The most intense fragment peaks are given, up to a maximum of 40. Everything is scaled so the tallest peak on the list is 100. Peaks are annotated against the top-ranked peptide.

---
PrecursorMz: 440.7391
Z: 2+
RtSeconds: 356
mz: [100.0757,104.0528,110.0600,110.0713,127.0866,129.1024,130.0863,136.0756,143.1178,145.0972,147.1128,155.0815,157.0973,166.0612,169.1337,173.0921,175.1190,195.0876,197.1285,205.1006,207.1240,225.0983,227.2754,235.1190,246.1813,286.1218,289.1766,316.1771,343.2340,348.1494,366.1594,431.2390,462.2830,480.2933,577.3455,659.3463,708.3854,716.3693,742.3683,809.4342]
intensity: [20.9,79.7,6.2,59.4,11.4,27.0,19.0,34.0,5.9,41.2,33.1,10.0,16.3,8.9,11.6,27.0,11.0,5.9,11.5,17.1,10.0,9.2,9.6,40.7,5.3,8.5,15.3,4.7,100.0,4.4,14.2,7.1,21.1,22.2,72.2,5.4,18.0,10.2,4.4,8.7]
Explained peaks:
mz,ion
343.2340,y_3
104.0528,M immonium
577.3455,y_5
110.0713,H immonium
145.0972,a_2
235.1190,int(PH)
147.1128,y_1
129.1024,y_1-H2O
173.0921,b_2
480.2933,y_4
462.2830,y_4-H2O
130.0863,y_1-NH3
708.3854,y_6
289.1766,y_5++
366.1594,int(MPH)
169.1337,int(PV-CO)
197.1285,int(PV)
155.0815,b_2-H2O
207.1240,int(PH-CO)
809.4342,y_7
286.1218,b_3-H2O
431.2390,int(PHPV)
246.1813,y_2
First choice: ATMPHPVK [almost certain]
Chemical formula: C39H65N11O10S
Calculated monoisotopic mass: 879.4637 Da
Share of listed intensity explained: 78%
Bonds covered: 7 of 7
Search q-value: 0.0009
Neutral mass: 879.464 Da
Order not shown by the fragments: none

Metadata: Protease used: trypsin. Which fragmentation method? HCD.